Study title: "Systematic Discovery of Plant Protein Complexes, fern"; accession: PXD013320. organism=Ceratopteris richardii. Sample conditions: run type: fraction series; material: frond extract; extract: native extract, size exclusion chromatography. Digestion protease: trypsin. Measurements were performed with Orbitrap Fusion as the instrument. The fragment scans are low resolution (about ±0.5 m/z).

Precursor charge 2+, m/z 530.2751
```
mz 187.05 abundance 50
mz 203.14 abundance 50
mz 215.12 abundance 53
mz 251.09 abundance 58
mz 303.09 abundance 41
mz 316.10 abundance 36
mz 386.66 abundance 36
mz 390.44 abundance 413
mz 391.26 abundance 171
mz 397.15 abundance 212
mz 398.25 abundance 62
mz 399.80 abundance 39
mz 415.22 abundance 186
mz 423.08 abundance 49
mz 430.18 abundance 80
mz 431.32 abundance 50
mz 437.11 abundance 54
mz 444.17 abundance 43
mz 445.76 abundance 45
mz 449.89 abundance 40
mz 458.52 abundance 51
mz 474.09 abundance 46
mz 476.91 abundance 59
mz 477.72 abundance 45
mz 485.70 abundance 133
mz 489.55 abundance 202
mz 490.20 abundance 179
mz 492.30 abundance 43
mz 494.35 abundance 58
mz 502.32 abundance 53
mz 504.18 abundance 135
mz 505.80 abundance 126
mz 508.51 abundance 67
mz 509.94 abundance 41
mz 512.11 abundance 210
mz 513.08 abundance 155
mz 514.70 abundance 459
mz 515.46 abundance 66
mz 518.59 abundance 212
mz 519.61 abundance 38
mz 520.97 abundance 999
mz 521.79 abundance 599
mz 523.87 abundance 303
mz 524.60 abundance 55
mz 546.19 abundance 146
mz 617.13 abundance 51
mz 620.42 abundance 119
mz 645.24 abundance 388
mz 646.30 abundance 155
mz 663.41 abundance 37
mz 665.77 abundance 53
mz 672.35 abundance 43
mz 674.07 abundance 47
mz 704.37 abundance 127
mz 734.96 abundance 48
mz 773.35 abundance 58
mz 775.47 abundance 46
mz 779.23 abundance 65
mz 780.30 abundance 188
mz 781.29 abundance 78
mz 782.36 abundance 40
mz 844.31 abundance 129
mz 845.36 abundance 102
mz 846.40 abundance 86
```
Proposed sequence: (+42.01)-ATTVVDQQR
Match probability: 0.99
Not ruled out: none
Molecular formula: C43H74N14O17
Calculated mass: 1058.5356 Da
Intensity explained: 30%
Bond coverage: 5 of 8
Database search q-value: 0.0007
Protein: Uncharacterized protein (KP509_04G052200, A0A8T2UZW2)
Position in protein: 2-10
Organism: Ceratopteris richardii
Neutral mass: 1058.536 Da
Peaks accounted for: 187.05 = a2 | 215.12 = b2 | 303.09 = y2 | 316.10 = b3 | 397.15 = b4-H2O | 398.25 = b4-H2O M+1 | 415.22 = b4 | 520.97 = precursor-H2O^2 | 546.19 = y4 | 645.24 = y5 | 646.30 = y5 M+1 | 845.36 = y7